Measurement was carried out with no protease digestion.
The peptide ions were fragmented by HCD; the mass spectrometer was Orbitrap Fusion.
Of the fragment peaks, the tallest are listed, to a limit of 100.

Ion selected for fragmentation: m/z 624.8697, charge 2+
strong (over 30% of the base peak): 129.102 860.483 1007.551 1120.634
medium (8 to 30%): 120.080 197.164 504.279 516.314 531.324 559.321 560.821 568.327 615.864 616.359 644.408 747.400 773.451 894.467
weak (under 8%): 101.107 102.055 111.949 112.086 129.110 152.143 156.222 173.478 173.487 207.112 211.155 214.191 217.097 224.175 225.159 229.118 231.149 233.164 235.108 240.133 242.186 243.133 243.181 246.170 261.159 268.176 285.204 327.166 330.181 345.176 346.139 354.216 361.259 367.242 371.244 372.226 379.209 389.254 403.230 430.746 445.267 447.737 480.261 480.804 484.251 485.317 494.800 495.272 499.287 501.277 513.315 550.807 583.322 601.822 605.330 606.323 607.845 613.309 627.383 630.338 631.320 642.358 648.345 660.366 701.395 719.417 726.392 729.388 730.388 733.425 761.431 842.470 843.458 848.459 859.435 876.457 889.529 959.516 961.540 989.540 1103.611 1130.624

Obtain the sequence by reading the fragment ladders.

The precursor has m/z 624.8697 and charge 2+, which gives a neutral mass of 1247.725 Da.

y ladder from the C-terminus, baseline water + proton = 19.018:
y(n) 516.314: +497.296 = an open gap
y(n) 644.408: +128.094 = K
y(n) 773.451: +129.043 = E
y(n) 860.483: +87.032 = S
y(n) 1007.551: +147.068 = F
y(n) 1120.634: +113.083 = L/I
Subtracting the last y ion from MH+: 128.10 = K

b series, N-terminal end first, starting from the mass of a proton (1.007):
b2 242.186: +241.179 = a gap that may be K + L/I (this step gives no order)
b3 389.254: +147.068 = F
b5 605.330: +216.076 = a gap that may be C + L/I, or D + T, or E + S (this step gives no order)
b6 733.425: +128.095 = K
b7 889.529: +156.104 = R
What is left from the last b ion to MH+ less water: 341.19 = an open gap

So far the sequence reads KLFSEKR<341.19>, with masses in place of the unread parts. Read L as L or I.

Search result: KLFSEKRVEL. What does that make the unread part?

The gap of 341.19 is VEL, calculated 341.195.
Whole peptide: calculated 1247.724 Da, measured 1247.725.

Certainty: 0.99
Annotation:
| m/z | ion |
|---|---|
| 101.11 | a1 |
| 102.06 | imm E |
| 112.09 | imm R-NH3 |
| 120.08 | imm F |
| 207.11 | internal FS-CO |
| 214.19 | a2 |
| 217.10 | internal FS-H2O |
| 224.18 | b2-H2O |
| 225.16 | b2-NH3 |
| 229.12 | internal VE |
| 233.16 | internal LF-CO |
| 235.11 | internal FS |
| 242.19 | b2 |
| 243.13 | y2-H2O |
| 261.16 | internal LF |
| 285.20 | internal KR |
| 327.17 | internal SEK-H2O |
| 345.18 | internal SEK |
| 361.26 | a3 |
| 371.24 | b3-H2O |
| 372.23 | b3-NH3 |
| 389.25 | b3 |
| 430.75 | y7++ |
| 445.27 | b7++ |
| 494.80 | b8++ |
| 495.27 | y8-H2O++ |
| 499.29 | y4-NH3 |
| 501.28 | internal SEKR |
| 504.28 | y8++ |
| 513.32 | internal EKRV |
| 516.31 | y4 |
| 550.81 | b9-NH3++ |
| 559.32 | b9++ |
| 560.82 | y9++ |
| 605.33 | b5 |
| 615.86 | precursor-H2O++ |
| 616.36 | precursor-NH3++ |
| 627.38 | y5-NH3 |
| 644.41 | y5 |
| 733.43 | b6 |
| 773.45 | y6 |
| 842.47 | y7-H2O |
| 843.46 | y7-NH3 |
| 860.48 | y7 |
| 889.53 | b7 |
| 989.54 | y8-H2O |
| 1007.55 | y8 |
| 1103.61 | y9-NH3 |
| 1120.63 | y9 |